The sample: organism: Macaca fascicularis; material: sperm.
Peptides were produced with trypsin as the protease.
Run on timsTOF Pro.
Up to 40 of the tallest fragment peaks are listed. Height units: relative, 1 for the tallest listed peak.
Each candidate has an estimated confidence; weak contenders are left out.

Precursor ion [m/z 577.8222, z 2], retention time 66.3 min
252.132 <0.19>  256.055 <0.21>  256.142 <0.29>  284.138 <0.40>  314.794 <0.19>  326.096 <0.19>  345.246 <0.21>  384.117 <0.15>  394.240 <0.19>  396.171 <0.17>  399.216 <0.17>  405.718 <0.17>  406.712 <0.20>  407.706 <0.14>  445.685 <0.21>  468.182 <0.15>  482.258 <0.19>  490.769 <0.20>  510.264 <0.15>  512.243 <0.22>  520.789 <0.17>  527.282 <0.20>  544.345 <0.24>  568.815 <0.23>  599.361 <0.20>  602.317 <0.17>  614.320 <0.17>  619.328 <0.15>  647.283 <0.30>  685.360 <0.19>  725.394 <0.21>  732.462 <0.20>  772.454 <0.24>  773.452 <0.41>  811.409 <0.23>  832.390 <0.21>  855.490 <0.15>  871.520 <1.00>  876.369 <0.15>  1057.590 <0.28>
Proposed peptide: PWVEVAQVVK 0.99
Monoisotopic mass: 1153.6495 Da | Precursor mass error: -17.0 ppm | Intensity explained: 36% | Stretches of unproven order: A6-Q7, V8-K10
Ion assignments: 256.142 = a2, 284.138 = b2, 345.246 = y3, 512.243 = b4, 520.789 = y9-NH3++, 544.345 = y5, 568.815 = parent-H2O++, 772.454 = y7, 871.520 = y8, 1057.590 = y9